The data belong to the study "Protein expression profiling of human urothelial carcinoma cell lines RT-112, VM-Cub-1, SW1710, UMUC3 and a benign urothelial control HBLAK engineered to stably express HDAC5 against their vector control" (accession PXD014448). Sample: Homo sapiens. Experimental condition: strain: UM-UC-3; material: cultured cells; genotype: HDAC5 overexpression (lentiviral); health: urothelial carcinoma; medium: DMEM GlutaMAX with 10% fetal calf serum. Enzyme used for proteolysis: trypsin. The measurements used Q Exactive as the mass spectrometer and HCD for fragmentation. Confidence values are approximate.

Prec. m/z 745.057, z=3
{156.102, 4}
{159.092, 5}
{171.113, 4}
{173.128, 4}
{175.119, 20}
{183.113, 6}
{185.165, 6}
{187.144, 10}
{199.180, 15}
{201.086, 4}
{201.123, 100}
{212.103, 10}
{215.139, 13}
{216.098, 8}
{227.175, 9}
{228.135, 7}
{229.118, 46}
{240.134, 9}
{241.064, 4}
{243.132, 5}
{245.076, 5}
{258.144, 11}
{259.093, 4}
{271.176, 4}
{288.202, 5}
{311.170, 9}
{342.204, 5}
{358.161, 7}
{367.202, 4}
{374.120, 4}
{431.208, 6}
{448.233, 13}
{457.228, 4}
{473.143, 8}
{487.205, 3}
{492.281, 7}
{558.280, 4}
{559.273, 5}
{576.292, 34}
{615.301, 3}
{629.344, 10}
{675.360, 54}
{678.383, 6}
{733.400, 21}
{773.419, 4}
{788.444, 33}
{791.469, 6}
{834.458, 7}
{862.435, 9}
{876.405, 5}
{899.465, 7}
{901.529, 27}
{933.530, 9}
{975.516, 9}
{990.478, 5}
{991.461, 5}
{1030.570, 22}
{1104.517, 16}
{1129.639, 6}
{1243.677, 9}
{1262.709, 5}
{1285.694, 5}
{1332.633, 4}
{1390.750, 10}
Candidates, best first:
1) DILDEEKFNVELIVQC[+57.0215]IR | 99%
Mods: carbamidomethylation on C16; Chemical formula: C98H161N25O32S; Calculated monoisotopic mass: 2232.1460 Da; Share of listed intensity explained: 71%; Cleavages seen: 14 of 17; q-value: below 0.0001; Precursor neutral mass: 2232.149 Da; Order not fixed by the main ion series: D1-I2, E5-K7
Fragment assignments: 201.123 a2, 675.360 y5, 229.118 b2, 576.292 y4, 788.444 y6, 901.529 y7, 1030.570 y8, 175.119 y1, 1104.517 b9, 199.180 int IL-CO, 448.233 y3, 215.139 int EL-CO, 258.144 int EK, 1390.750 y11, 1243.677 y10, 227.175 int IL, 240.134 int EK-H2O, 358.161 int LDE, 228.135 int VQ, 431.208 y3-NH3, 1129.639 y9, 288.202 y2, 990.478 b8, 243.132 int EL, 342.204 b3, 245.076 int DE, 457.228 b4, 558.280 y4-H2O, 259.093 int EE, 1332.633 b11, 374.120 int DEE, 271.176 y2-NH3, 487.205 int LDEE